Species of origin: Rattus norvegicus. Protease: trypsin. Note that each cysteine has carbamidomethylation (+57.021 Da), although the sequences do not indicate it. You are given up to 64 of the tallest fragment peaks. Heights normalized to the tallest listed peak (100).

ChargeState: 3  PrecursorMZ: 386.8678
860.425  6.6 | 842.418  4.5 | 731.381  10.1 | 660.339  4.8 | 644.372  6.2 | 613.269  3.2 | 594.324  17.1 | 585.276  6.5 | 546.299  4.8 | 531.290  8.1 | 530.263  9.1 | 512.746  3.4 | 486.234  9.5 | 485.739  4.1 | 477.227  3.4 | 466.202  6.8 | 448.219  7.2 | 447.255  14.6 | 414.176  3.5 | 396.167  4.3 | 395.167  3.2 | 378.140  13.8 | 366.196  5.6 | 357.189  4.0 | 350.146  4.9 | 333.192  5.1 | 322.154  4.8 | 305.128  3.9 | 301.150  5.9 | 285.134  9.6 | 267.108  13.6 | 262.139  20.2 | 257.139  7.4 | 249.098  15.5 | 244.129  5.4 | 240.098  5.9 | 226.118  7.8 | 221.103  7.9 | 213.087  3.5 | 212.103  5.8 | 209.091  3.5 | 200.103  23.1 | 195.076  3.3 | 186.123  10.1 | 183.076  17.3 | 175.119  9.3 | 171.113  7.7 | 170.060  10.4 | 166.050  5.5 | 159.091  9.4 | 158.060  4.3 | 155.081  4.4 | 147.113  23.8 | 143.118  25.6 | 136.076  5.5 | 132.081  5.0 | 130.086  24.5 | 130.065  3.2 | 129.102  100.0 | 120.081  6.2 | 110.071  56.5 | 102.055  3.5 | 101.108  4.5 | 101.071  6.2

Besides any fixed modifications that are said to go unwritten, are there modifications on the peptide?
Nope.

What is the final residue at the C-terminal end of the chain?
Lysine [K].

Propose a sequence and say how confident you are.
  VAQEHFGKDK 0.99

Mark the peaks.
- y1-H2O, 129.102
- imm(H), 110.071
- a2, 143.118
- y1-NH3, 130.086
- y1, 147.113
- y2, 262.139
- y5, 594.324
- y4, 447.255
- y6, 731.381
- y8-NH3^2, 486.234
- y9^2, 530.263
- b2, 171.113
- FGKD internal, 448.219
- AQEH internal, 466.202
- y7, 860.425
- imm(F), 120.081
- imm(Q), 101.071
- GKD internal, 301.150
- y6^2, 366.196
- y2-H2O, 244.129
- FGK internal, 333.192
- imm(K), 101.108
- y7-H2O, 842.418
- EHF-H2O internal, 396.167
- y8-H2O^2, 485.739
- y6-H2O^2, 357.189
- imm(E), 102.055
- EHF internal, 414.176
- QEH internal, 395.167

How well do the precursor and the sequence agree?
Computed m/z 386.8683, giving -1.2 ppm error.